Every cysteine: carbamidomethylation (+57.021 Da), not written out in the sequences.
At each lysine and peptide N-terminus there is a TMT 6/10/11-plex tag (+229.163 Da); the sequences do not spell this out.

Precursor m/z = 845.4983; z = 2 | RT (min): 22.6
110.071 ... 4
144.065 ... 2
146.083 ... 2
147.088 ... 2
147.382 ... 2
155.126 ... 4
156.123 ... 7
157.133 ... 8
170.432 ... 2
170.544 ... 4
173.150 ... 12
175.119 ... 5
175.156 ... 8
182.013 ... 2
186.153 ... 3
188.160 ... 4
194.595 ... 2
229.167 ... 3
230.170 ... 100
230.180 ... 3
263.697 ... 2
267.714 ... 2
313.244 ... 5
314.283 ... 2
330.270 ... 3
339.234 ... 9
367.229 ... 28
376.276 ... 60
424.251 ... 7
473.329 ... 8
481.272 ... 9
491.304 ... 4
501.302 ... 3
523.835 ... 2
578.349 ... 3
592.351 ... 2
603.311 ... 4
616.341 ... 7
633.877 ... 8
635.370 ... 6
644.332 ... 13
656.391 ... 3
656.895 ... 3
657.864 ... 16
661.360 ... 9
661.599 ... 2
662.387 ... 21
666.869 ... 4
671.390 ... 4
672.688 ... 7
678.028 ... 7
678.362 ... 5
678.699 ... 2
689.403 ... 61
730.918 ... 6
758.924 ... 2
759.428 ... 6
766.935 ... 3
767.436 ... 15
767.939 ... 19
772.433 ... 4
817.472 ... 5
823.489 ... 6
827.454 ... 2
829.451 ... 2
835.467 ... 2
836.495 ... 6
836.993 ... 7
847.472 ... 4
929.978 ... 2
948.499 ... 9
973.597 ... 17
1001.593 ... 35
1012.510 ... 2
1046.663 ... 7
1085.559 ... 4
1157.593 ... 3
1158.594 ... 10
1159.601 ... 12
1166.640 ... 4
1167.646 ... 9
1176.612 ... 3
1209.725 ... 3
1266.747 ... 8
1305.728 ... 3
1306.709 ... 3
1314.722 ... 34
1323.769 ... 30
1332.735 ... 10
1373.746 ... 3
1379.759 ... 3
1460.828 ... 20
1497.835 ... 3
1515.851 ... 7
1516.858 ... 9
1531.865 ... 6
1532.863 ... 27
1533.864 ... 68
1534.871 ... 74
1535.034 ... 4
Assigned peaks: 376.276 is y1 +K, 491.304 is y2 +D, 592.351 is y3 +T, 689.403 is y4 +P, 1046.663 is y5 +K, 523.835 is y5++, 1209.725 is y6 +Y, 1266.747 is y7 +G, 633.877 is y7++, 1323.769 is y8 +G, 662.387 is y8++, 367.229 is b1 +H, 424.251 is b2 +G, 481.272 is b3 +G, 644.332 is b4 +Y, 1001.593 is b5 +K, 501.302 is b5++, 1314.722 is b8 +PTD, 657.864 is b8++, 671.390 is y4-H2O, 339.234 is a1, 616.341 is a4, 973.597 is a5, 836.495 is precursor-H2O++, 836.993 is precursor-NH3++, 578.349 is GYK internal, 635.370 is GGYK internal, 110.071 is imm H, 230.170 is whole tag
Assignment: HGGYKPTDK (confidence 0.99)
Formula: C68[13C]12H127N16[15N]3O20
Calculated monoisotopic mass: 1688.9818 Da
Matched intensity: 50%
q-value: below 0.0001
Source protein: Creatine kinase M-type (Ckm, P07310)
Protein positions: 97-105
Observed mass: 1688.982 Da
Order not shown by the fragments: none

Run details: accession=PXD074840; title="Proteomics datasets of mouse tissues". Organism(s): Mus musculus. Tissue lysis in RIPA, acetone precipitation, trypsin digestion, TMT11plex labelling, ZIC-HILIC glycopeptide enrichment; Vanquish Neo nanoLC, Orbitrap Exploris 240, DDA stepped HCD. Conditions of this sample: strain: C57BL/6N; sex: male and female mixed in TMT set. The digesting enzyme was trypsin. Instrument used: Orbitrap Exploris 240. Fragmentation used: HCD.